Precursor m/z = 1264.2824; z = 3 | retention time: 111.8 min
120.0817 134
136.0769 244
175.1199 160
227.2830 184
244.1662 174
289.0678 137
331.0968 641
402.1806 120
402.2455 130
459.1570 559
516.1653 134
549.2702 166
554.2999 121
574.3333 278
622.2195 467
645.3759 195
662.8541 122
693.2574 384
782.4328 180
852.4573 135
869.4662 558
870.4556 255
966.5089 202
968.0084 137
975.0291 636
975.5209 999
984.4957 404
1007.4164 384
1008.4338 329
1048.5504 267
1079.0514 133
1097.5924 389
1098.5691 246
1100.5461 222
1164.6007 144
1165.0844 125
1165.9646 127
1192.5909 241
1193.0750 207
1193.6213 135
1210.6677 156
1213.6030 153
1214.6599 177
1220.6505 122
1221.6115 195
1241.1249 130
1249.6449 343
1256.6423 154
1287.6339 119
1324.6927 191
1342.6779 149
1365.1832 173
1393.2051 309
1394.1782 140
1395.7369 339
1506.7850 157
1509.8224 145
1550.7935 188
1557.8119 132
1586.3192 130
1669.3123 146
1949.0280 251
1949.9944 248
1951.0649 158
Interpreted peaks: 975.0291 (y18²⁺) | 459.1570 (b4) | 869.4662 (y8) | 622.2195 (b5) | 984.4957 (y9) | 693.2574 (b6) | 1007.4164 (b9) | 1395.7369 (y13) | 574.3333 (y5) | 1048.5504 (y19²⁺) | 1949.0280 (y18) | 136.0769 (imm. Y) | 1192.5909 (y21²⁺) | 966.5089 (y18-NH3²⁺) | 645.3759 (y6) | 1324.6927 (y12) | 782.4328 (y7) | 175.1199 (y1) | 1210.6677 (y11) | 1193.6213 (y11-NH3) | 120.0817 (imm. F) | 402.2455 (y3) | 662.8541 (y12²⁺) | 402.1806 (LC(cam)Q internal)
First choice: EM(ox)AQ(-nh3)YASNITSVLC(cam)QFPSQQIANILDSHAATLNR
Estimated confidence: weak, 50%
Measured neutral mass: 3789.825 Da

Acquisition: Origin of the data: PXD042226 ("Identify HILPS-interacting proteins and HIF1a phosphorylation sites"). Species sampled: Homo sapiens. Sample details: material: RNA pull-down eluate; treatment: bait: biotinylated sense HILPS RNA. Protein cleavage by trypsin. Spectra were recorded on Q Exactive using HCD fragmentation.